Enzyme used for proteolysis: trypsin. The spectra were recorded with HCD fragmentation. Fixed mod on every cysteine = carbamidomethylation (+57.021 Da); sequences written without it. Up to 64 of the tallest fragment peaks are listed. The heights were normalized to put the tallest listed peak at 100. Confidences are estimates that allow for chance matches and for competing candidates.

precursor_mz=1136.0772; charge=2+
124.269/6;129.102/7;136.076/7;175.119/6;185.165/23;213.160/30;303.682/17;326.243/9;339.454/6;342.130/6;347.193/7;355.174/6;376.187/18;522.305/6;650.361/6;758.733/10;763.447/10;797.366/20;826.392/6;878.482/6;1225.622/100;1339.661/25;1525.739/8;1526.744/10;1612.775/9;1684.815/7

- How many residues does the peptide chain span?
  19 amino acid residues.

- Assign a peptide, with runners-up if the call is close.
  VIIFDASWNPSYDIQSIFR (confidence 99%)

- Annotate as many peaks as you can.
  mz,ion
1225.622,y10+
213.160,b2+
1339.661,y11+
185.165,a2+
376.187,internal IFD
763.447,y6+
1526.744,y12+ M+1
1612.775,y13+
326.243,b3+
1525.739,y12+
136.076,immonium Y
522.305,y4+
878.482,y7+
650.361,y5+
175.119,y1+

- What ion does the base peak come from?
  At m/z 1225.622 the ion is y10+, which denotes the last 10 residues (PSYDIQSIFR), charge 1+.

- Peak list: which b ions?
  b2 and b3.

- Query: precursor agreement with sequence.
  Against the calculated m/z of 1136.0759, the error is +1.2 ppm.